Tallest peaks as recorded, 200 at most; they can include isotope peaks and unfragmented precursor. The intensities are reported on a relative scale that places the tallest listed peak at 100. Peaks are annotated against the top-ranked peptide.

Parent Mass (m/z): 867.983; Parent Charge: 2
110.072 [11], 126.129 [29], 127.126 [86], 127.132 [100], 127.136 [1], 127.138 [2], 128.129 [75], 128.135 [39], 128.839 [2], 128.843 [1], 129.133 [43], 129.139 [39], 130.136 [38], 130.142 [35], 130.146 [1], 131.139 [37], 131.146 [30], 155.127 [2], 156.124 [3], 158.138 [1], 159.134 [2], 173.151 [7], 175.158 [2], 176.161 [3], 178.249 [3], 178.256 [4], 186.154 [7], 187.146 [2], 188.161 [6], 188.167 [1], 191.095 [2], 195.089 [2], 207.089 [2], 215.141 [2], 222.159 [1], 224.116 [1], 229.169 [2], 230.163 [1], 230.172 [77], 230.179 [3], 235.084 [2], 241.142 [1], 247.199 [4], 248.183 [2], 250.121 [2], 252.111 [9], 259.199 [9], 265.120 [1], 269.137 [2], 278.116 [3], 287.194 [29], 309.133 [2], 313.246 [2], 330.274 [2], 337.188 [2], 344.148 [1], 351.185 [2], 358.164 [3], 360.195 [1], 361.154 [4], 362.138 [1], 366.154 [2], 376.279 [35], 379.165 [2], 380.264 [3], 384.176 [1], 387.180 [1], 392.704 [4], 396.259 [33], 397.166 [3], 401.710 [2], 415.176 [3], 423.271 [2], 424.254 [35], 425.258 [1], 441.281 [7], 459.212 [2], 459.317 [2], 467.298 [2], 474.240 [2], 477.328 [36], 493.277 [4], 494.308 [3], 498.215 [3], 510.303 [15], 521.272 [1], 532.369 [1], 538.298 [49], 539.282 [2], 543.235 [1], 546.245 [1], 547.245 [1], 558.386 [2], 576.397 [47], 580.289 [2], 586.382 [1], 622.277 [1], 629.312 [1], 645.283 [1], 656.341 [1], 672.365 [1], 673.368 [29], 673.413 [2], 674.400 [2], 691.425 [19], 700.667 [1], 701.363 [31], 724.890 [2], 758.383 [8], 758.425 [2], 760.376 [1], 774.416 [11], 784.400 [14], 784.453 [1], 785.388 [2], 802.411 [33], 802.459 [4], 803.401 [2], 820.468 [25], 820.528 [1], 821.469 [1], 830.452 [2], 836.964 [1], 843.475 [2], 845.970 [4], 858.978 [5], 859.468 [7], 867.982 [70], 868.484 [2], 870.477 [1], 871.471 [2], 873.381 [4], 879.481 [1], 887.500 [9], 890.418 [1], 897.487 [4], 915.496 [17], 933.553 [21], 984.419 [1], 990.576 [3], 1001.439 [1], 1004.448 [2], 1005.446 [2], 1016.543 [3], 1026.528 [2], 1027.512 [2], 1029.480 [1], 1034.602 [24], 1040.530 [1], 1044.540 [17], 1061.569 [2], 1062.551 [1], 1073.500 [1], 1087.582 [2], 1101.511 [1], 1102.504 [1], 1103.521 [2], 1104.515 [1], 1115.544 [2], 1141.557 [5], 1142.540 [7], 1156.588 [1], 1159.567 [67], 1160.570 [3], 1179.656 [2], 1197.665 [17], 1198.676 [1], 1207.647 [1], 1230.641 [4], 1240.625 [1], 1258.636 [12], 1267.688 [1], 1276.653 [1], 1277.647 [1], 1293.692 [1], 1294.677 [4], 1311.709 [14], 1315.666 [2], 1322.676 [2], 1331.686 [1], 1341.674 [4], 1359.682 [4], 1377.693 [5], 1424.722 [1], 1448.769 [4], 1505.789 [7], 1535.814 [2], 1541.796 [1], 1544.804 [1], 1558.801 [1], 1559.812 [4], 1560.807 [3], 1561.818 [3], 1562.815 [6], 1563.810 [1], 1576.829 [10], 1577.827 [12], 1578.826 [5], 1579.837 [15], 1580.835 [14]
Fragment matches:
y1+: 376.279
y2+: 477.328
y3+: 576.397
y4+: 691.425
y5+: 820.468
y6+: 933.553
y7+: 1034.602
y8+: 1197.665
y9+: 1311.709
y10+: 1448.769
y10++: 724.890
b1+: 287.194
b2+: 424.254
b3+: 538.298
b4+: 701.363
b5+: 802.411
b5++: 401.710
b6+: 915.496
b7+: 1044.540
b8+: 1159.567
b8++: 580.289
b9+: 1258.636
b10+: 1359.682
y2-H2O+: 459.317
y3-H2O+: 558.386
y4-H2O+: 673.413
y4-NH3+: 674.400
y5-H2O+: 802.459
y8-H2O+: 1179.656
y9-H2O+: 1293.692
y9-NH3+: 1294.677
b3-NH3+: 521.272
b5-H2O+: 784.400
b5-NH3+: 785.388
b5-H2O++: 392.704
b6-H2O+: 897.487
b7-H2O+: 1026.528
b7-NH3+: 1027.512
b8-H2O+: 1141.557
b8-NH3+: 1142.540
b9-H2O+: 1240.625
b10-H2O+: 1341.674
a1+: 259.199
a2+: 396.259
a3+: 510.303
a4+: 673.368
a5+: 774.416
a6+: 887.500
a7+: 1016.543
a9+: 1230.641
a10+: 1331.686
precursor-H2O++: 858.978
precursor-NH3++: 859.468
precursor++: 867.982
TI-CO internal: 187.146
TI internal: 215.141
HN-CO internal: 224.116
NY-CO internal: 250.121
HN internal: 252.111
YT internal: 265.120
NY internal: 278.116
EDV internal: 344.148
IED internal: 358.164
NYT-H2O internal: 361.154
NYT internal: 379.165
HNY internal: 415.176
TIED internal: 459.212
immonium H: 110.072
tag ion: 230.172
reporter ion: 126.129
reporter ion: 127.126
reporter ion: 127.132
reporter ion: 127.136
reporter ion: 127.138
reporter ion: 128.129
reporter ion: 128.135
reporter ion: 129.133
reporter ion: 129.139
reporter ion: 130.136
reporter ion: 130.142
reporter ion: 130.146
reporter ion: 131.139
reporter ion: 131.146
b2+ M+1: 425.258
y5+ M+1: 821.469
precursor++ M+1: 868.484
b8+ M+1: 1160.570
y8+ M+1: 1198.676
Suggested sequence: (tmt)-GHNYTIEDVTK(tmt) (0.99)
PTMs: a TMT 6/10/11-plex tag on the N-terminus and a TMT 6/10/11-plex tag on K11; Formula: C71[13C]8H125N17[15N]2O24; Theoretical neutral mass: 1733.9354 Da; Matched intensity: 84%; Protein: nitrite reductase (cytochrome; ammonia-forming) (Dhaf_4234, B8FUH1); Position in protein: 91-101; Order taken from the database: none

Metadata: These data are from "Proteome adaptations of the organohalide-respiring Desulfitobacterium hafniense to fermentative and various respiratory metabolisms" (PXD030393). Source organism: Desulfitobacterium hafniense DCB-2. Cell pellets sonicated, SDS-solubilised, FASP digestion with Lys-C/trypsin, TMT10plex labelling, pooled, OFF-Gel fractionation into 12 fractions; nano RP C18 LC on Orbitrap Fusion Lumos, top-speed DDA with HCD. Recorded for this sample: strain: DCB-2; material: cells; extract: OFF-Gel peptide fraction; fraction: 05. The proteins were cleaved with trypsin. The fragmentation method was HCD, and the measurements were made on Orbitrap Fusion Lumos.